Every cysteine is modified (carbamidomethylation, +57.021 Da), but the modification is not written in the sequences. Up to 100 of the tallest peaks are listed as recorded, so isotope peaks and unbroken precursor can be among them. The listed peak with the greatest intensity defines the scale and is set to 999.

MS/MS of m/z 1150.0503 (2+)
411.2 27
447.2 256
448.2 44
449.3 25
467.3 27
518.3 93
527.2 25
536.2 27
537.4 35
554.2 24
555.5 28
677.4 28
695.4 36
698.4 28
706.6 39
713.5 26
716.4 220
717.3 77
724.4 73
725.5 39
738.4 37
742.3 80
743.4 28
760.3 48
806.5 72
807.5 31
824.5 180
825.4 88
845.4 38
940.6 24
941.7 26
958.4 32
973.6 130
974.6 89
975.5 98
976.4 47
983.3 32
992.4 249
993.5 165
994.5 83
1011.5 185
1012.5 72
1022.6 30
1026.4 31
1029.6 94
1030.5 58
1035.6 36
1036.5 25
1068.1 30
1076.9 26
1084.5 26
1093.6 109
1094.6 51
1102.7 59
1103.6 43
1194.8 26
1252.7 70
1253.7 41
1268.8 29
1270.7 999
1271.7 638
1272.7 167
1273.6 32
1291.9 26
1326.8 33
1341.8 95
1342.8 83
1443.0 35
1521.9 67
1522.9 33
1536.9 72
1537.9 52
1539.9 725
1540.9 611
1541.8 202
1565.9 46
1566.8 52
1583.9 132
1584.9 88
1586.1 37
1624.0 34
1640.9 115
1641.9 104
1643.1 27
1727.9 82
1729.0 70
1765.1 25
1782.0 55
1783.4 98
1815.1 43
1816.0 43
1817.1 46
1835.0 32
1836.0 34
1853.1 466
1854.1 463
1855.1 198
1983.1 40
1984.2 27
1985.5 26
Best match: GTASPASSTPTAPAEKEPTAPTTE, firm, 99%
Chemical formula: C96H155N25O40
Calculated mass: 2298.0863 Da
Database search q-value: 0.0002
Species: Schizosaccharomyces pombe
Precursor neutral mass: 2298.086 Da
Residues the ladder does not order: G1-A3, P5-A6, P10-T11, P13-A14, P18-T19, T22-E24
Peak labels: 447.2 (y4), 448.2 (y4 isotope), 467.3 (b6-18), 518.3 (y5), 698.4 (y7-18), 716.4 (y7), 717.3 (y7 isotope), 742.3 (b9-18), 743.4 (b9-18 isotope), 760.3 (b9), 845.4 (y8), 940.6 (b11-18), 958.4 (b11), 973.6 (y9), 974.6 (y9 isotope), 975.5 (b21^2+), 992.4 (y20^2+), 1011.5 (b12-18), 1012.5 (b12-18 isotope), 1029.6 (b12), 1030.5 (b12 isotope), 1035.6 (y21^2+), 1084.5 (y10-18), 1102.7 (y10), 1103.6 (y10 isotope), 1252.7 (y12-18), 1270.7 (y12), 1271.7 (y12 isotope), 1326.8 (b15), 1341.8 (y13), 1342.8 (y13 isotope), 1521.9 (y15-18), 1539.9 (y15), 1540.9 (y15 isotope), 1565.9 (b17-18), 1566.8 (b17-17), 1583.9 (b17), 1584.9 (b17 isotope), 1624.0 (y16-17), 1640.9 (y16), 1641.9 (y16 isotope), 1727.9 (y17), 1729.0 (y17 isotope), 1782.0 (b19), 1815.1 (y18), 1816.0 (y18 isotope), 1835.0 (b20-18), 1853.1 (b20), 1854.1 (b20 isotope), 1983.1 (y20), 1984.2 (y20 isotope)

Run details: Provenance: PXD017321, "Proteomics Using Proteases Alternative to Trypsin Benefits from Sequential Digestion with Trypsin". The sample derives from Schizosaccharomyces pombe OY26. The sample: strain: oy26; material: whole cell lysate; extract: in-gel digest with GluC. Cleavage enzyme: Glu-C. Fragment spectra were generated by CID and measured on LTQ Orbitrap Elite. Expect fragment mass errors of up to 0.5 m/z.